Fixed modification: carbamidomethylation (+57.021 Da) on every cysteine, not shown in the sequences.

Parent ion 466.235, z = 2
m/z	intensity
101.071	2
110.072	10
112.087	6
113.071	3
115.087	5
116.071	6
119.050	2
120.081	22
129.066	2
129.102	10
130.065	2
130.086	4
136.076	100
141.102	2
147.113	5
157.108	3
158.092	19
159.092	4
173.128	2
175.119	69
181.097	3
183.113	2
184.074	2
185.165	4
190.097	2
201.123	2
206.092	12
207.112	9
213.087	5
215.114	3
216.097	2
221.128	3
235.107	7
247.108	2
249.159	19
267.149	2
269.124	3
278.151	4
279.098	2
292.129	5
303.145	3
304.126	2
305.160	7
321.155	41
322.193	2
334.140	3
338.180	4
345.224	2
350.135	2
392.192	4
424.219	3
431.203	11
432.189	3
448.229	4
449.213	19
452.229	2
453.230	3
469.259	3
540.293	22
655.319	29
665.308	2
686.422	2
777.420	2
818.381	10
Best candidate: LYDAFFR [almost certain]
Modifications: none; Monoisotopic mass: 930.4600 Da; Explained intensity: 57%; Bonds covered: 6 of 6; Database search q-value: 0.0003; Species: Neurospora crassa
Assigned peaks: 175.119: y1; 322.193: y2; 469.259: y3; 540.293: y4; 655.319: y5; 818.381: y6; 157.108: y1-H2O; 158.092: y1-NH3; 305.160: y2-NH3; 452.229: y3-NH3; 249.159: a2; 279.098: int(YD); 334.140: int(DAF); 350.135: int(YDA); 112.087: R-NH3 immonium; 120.081: F immonium; 136.076: Y immonium

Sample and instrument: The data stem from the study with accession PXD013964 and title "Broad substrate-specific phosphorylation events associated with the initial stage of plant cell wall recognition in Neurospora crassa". Sample organism: Neurospora crassa. Sample details: strain: FGSC 2489; genotype: wild type; medium: Vogel's salts, pre-grown on 2% sucrose; treatment: glucomannodextrins; dose: 2 mM; time: 2 minute. Proteins were digested with trypsin. Mass spectrometer: Q Exactive.